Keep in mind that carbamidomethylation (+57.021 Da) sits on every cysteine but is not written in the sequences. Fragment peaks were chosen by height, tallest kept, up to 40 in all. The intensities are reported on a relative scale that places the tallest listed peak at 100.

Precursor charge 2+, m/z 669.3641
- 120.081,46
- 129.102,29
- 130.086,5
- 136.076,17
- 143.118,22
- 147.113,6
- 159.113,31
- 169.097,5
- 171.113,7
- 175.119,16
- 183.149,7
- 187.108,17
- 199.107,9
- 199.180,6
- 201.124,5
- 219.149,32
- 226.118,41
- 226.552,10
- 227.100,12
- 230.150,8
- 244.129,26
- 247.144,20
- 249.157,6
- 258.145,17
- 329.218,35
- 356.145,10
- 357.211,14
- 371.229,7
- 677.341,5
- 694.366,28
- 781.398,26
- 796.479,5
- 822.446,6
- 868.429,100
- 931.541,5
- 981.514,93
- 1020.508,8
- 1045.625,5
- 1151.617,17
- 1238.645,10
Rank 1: VSGIISSPQFFR
Probability: 99%
Formula: C62H96N16O17 | Calculated mass: 1336.7139 Da | Mass error: -0.2 ppm | Share of listed intensity explained: 73% | Cleavages seen: 8 of 11 | Protein: DNA mismatch repair protein MutL (mutL, H9UEL6) | Protein positions: 232-243
Matched peaks: 120.081 imm F | 143.118 internal-GI-CO | 159.113 a2+ | 169.097 b2-H2O+ | 171.113 internal-GI | 175.119 y1+ | 187.108 b2+ | 201.124 internal-IS | 226.118 b3-H2O+ | 244.129 b3+ | 258.145 internal-SGI | 329.218 a4+ | 357.211 b4+ | 371.229 internal-SGII | 677.341 y5-NH3+ | 694.366 y5+ | 781.398 y6+ | 868.429 y7+ | 981.514 y8+ | 1151.617 y10+ | 1238.645 y11+

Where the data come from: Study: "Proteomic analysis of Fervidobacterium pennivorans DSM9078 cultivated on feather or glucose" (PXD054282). organism=Fervidobacterium pennivorans DSM 9078. Protease used: trypsin. Data were collected on Orbitrap Exploris 480.